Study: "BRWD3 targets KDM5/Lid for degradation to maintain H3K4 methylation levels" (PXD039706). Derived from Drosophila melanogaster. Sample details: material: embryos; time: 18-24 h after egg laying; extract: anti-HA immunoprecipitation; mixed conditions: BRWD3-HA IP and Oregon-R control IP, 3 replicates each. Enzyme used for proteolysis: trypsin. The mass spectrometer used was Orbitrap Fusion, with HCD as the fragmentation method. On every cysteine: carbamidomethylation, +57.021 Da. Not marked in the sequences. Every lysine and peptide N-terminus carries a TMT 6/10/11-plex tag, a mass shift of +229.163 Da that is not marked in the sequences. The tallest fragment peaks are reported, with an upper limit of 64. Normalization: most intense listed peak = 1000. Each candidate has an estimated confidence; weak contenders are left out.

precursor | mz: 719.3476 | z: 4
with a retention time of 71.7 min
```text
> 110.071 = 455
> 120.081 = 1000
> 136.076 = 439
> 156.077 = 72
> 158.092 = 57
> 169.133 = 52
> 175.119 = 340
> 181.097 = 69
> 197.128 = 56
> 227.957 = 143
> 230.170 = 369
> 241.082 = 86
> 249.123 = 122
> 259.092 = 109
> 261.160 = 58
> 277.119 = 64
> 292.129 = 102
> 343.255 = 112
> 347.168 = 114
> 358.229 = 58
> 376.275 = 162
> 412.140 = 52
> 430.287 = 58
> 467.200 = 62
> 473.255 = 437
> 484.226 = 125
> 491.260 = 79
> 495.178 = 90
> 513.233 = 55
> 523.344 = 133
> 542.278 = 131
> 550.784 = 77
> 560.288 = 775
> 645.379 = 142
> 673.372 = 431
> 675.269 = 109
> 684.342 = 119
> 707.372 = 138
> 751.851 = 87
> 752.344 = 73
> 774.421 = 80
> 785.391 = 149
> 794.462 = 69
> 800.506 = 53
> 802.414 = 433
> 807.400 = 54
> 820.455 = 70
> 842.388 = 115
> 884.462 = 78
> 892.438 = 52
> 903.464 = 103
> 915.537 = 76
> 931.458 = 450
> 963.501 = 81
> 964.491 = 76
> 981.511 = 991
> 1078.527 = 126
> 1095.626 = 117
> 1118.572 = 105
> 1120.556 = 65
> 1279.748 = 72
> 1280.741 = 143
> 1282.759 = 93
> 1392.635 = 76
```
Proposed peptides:
* GADSLEEFLYQCNHPVTSIHGDR (prob. 0.99)
Calculated mass: 2873.3605 Da | Measured neutral mass: 2873.361 Da | Residues whose order the peaks leave open: G1-A2, Y10-Q11, C12-N13, S18-I19, G21-D22
Fragment assignments: y1 at 175.12, y3 at 347.17, y4 at 484.23, y6 at 684.34, y7 at 785.39, y8 at 884.46, y9 at 981.51, y9++ at 491.26, y10 at 1118.57, y12 at 1392.64, y14++ at 842.39, b2 at 358.23, b3 at 473.26, b4 at 560.29, b5 at 673.37, b6 at 802.41, b7 at 931.46, b8 at 1078.53, y1-NH3 at 158.09, y4-NH3 at 467.20, y9-H2O at 963.50, y9-NH3 at 964.49, y10-H2O++ at 550.78, y13-H2O++ at 751.85, y13-NH3++ at 752.34, b4-H2O at 542.28, a5 at 645.38, a6 at 774.42, a7 at 903.46, internal PV-CO at 169.13, internal PV at 197.13, internal EE-H2O at 241.08, internal EF-CO at 249.12, internal EE at 259.09, internal FL at 261.16, internal EF at 277.12, internal YQ at 292.13, internal CNH at 412.14, immonium H at 110.07, immonium F at 120.08, immonium Y at 136.08, intact tag at 230.17